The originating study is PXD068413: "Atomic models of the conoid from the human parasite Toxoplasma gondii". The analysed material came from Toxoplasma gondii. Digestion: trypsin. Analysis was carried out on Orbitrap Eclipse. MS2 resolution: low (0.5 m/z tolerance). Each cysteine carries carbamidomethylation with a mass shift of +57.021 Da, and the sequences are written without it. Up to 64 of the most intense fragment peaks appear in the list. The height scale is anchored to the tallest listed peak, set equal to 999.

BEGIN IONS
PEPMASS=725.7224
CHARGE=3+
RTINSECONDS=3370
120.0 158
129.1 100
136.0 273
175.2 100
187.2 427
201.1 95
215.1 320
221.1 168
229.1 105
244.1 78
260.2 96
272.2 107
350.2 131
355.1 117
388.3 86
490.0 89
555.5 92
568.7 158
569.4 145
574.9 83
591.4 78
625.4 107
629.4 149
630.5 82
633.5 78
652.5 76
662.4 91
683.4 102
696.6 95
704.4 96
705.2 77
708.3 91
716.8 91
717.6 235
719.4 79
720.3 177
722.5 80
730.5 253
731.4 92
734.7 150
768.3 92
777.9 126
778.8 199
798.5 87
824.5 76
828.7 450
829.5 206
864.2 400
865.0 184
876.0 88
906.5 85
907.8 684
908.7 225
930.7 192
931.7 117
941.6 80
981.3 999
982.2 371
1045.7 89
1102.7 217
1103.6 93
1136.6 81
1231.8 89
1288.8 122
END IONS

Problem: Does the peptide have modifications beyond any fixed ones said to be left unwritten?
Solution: No, none to report.

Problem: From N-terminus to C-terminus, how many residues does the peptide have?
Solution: Number of residues: 20.

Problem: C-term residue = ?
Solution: R (arginine).

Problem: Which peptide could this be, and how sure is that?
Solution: TLFSATSSIRPGQLQQSPTR
Estimated confidence: confident, 99%

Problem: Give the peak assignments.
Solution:
981.3,y18^2
907.8,y17^2
828.7,y15^2
187.2,a2
864.2,y16^2
215.1,b2
730.5,b14^2
120.0,imm(F)
734.7,y13^2
777.9,y14^2
175.2,y1
708.3,b7
941.6,b18-H2O^2